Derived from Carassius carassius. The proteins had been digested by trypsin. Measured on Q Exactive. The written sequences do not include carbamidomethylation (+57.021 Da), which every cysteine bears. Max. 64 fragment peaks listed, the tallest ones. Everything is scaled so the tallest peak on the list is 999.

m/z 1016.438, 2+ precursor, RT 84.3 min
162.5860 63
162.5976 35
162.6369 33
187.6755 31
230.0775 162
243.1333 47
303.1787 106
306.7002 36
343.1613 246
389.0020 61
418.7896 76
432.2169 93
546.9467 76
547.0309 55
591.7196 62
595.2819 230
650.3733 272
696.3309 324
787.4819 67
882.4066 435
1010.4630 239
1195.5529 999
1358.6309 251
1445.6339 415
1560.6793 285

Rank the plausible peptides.
NDLEDSYGQQWTYEQR 99%

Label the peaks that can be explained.
1195.55 [y9], 882.41 [y6], 1445.63 [y11], 696.33 [y5], 1560.68 [y12], 1358.63 [y10], 343.16 [b3], 1010.46 [y7], 595.28 [y4], 230.08 [b2], 303.18 [y2], 432.22 [y3], 243.13 [int LE]

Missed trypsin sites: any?
Missed sites: 0.

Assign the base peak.
What appears at m/z 1195.5529 is y9, namely the last 9 residues (GQQWTYEQR), charge 1+.

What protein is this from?
Sodium/potassium-transporting ATPase subunit alpha (LOC113098330, A0A6P6PE96, Carassius auratus), residues 901 to 916; it is shared, with other genes numbering 8.